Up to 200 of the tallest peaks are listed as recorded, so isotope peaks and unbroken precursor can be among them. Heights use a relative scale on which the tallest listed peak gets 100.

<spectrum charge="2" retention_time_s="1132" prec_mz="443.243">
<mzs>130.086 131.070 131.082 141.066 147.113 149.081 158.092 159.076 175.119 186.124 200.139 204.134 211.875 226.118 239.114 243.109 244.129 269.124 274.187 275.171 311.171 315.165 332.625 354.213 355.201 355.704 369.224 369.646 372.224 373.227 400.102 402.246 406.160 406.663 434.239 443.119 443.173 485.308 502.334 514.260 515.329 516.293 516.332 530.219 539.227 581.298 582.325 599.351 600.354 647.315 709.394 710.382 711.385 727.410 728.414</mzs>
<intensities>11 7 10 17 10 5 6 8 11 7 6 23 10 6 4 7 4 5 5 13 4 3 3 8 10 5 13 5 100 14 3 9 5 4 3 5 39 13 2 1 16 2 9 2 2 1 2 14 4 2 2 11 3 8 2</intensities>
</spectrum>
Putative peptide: GTQNIPAGK
Confidence: very high, 99%
Modified residues: none; Molecular formula: C37H64N12O13; Calculated mass: 884.4716 Da; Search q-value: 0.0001; Protein: Transcriptional repressor p66 alpha (Gatad2a, Q8CHY6); Protein's organism: Mus musculus; Residues whose order the peaks leave open: G1-T2
Assignments: 130.086 is y1-NH3; 131.082 is a2; 141.066 is b2-H2O; 147.113 is y1; 159.076 is b2; 186.124 is y2-H2O; 204.134 is y2; 226.118 is internal-PAG; 243.109 is internal-QN; 269.124 is b3-H2O; 275.171 is y3; 354.213 is y4-H2O; 355.201 is y4-NH3; 372.224 is y4; 373.227 is y4 M+1; 434.239 is prec-H2O^2+; 485.308 is y5; 514.260 is b5; 582.325 is y6-NH3; 599.351 is y6; 600.354 is y6 M+1; 710.382 is y7-NH3; 711.385 is y7-NH3 M+1; 727.410 is y7; 728.414 is y7 M+1

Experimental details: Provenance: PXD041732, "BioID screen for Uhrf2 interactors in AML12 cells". Sampled organism(s): Mus musculus. The study asks which proteins interact with the ubiquitin ligase Uhrf2 in hepatocytes, since Uhrf2 regulates liver regeneration. AML12 cells with doxycycline-inducible Uhrf2-BioID were biotin-labelled, some also treated with the proteasome inhibitor MG-132, and biotinylated proteins were pulled down with streptavidin for mass spectrometry. Digestion protease: trypsin. The instrument in this experiment was Q Exactive HF.